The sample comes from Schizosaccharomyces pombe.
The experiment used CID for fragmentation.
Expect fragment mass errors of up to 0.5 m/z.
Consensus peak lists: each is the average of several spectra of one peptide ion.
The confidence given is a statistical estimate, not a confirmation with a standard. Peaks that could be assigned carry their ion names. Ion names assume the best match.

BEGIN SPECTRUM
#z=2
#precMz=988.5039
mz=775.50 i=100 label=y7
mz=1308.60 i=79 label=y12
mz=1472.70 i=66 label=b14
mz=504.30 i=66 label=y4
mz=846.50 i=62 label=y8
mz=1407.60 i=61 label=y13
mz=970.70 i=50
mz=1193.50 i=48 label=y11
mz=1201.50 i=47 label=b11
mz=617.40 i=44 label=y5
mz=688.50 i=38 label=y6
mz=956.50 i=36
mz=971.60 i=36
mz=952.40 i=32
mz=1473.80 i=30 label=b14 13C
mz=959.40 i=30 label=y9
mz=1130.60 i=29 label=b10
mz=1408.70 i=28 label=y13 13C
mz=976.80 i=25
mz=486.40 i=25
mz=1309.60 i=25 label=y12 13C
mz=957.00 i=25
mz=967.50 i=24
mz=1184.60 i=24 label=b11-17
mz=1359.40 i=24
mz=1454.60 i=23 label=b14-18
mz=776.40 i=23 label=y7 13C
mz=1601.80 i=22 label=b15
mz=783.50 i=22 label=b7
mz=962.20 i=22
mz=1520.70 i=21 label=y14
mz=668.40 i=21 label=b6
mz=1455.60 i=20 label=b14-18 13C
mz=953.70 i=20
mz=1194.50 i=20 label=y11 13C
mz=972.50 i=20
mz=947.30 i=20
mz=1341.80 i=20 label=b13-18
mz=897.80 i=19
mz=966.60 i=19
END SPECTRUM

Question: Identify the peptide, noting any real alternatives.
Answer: INLDIVDSM[Oxidation]IASAIENNK
Reliability: 99%

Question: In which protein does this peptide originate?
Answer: Pumilio domain-containing protein C56F2.08c (SPBC56F2.08c, O60059), residues 129 to 146.

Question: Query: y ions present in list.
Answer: y4, y5, y6, y7, y8, y9, y11, y12, y13 and y14.

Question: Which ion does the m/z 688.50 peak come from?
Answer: Peak at m/z 688.50, assigned y6: the last 6 residues (AIENNK), charge 1+.

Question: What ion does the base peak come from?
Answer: The peak at m/z 775.50 is assigned to y7, which represents the last 7 residues (SAIENNK), charge 1+.